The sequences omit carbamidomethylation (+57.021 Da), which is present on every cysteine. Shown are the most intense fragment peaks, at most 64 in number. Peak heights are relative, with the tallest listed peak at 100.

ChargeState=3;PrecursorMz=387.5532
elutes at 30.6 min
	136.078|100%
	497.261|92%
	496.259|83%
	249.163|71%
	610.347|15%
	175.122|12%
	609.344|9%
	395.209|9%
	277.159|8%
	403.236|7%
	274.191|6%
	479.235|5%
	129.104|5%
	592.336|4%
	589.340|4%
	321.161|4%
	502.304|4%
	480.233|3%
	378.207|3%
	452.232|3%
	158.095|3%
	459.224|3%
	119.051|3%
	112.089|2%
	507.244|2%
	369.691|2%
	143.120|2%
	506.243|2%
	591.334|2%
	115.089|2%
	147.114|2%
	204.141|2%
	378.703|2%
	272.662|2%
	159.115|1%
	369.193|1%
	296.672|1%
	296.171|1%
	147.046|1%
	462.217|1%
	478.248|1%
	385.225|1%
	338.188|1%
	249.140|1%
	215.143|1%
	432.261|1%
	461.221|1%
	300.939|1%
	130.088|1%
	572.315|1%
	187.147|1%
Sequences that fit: {"SNKEISVEVR": "90%"}
Calculated monoisotopic mass: 1159.6197 Da | Precursor error: +15.5 ppm | Explained intensity: 9% | Observed mass: 1159.638 Da | Residues the ladder does not order: S1-E4
Peak identities:
	136.078|100% (?)
	497.261|92% (?)
	496.259|83% (?)
	249.163|71% (?)
	610.347|15% (?)
	175.122|12% (y1)
	609.344|9% (?)
	395.209|9% (?)
	277.159|8% (?)
	403.236|7% (y3)
	274.191|6% (y2)
	479.235|5% (?)
	129.104|5% (?)
	592.336|4% (?)
	589.340|4% (y5)
	321.161|4% (?)
	502.304|4% (y4)
	480.233|3% (?)
	378.207|3% (?)
	452.232|3% (?)
	158.095|3% (y1-NH3)
	459.224|3% (b4)
	119.051|3% (?)
	112.089|2% (imm R-NH3)
	507.244|2% (?)
	369.691|2% (?)
	143.120|2% (?)
	506.243|2% (?)
	591.334|2% (?)
	115.089|2% (?)
	147.114|2% (?)
	204.141|2% (?)
	378.703|2% (?)
	272.662|2% (?)
	159.115|1% (?)
	369.193|1% (?)
	296.672|1% (?)
	296.171|1% (?)
	147.046|1% (?)
	462.217|1% (?)
	478.248|1% (?)
	385.225|1% (y3-H2O)
	338.188|1% (?)
	249.140|1% (?)
	215.143|1% (?)
	432.261|1% (?)
	461.221|1% (?)
	300.939|1% (?)
	130.088|1% (?)
	572.315|1% (b5)
	187.147|1% (?)

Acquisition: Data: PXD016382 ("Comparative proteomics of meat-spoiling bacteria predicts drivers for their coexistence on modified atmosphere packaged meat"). The sample: material: bacterial cells; medium: meat simulation medium; time: exponential growth phase. The protein sample was treated with trypsin for digestion. Acquisition: HCD on Q Exactive HF-X.